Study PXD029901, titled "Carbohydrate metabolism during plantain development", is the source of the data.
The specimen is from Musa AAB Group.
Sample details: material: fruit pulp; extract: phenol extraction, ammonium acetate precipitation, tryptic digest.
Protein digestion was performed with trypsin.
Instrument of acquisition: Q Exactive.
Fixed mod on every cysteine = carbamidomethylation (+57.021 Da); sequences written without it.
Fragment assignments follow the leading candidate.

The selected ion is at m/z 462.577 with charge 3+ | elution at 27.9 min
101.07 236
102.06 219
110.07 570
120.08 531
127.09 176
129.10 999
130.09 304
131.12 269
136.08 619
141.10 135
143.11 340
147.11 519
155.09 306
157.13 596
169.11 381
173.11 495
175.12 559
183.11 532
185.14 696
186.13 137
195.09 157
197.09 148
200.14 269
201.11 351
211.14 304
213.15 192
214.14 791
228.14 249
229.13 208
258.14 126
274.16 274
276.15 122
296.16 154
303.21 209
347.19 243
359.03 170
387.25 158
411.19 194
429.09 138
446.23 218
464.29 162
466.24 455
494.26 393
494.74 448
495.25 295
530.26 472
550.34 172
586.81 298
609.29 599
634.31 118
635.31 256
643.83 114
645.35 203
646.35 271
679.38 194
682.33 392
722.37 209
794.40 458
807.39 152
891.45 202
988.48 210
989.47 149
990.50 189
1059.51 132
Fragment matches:
- 175.12: y1 +R
- 550.34: y4 +YIV
- 679.38: y5 +E
- 794.40: y6 +D
- 466.24: y7++ +H
- 988.48: y8 +G
- 494.74: y8++
- 530.26: y9++ +A
- 586.81: y10++ +L
- 643.83: y11++ +N
- 635.31: y11-NH3++
- 197.09: b2-NH3
- 102.06: imm E
- 110.07: imm H
- 136.08: imm Y
Interpretation: VNLAGHDEYIVR [secure]
Monoisotopic mass: 1384.7099 Da | Share of listed intensity explained: 26% | Backbone bonds with an ion: 9 of 11 | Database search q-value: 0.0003 | Observed mass: 1384.709 Da | Order taken from the database: Y9-V11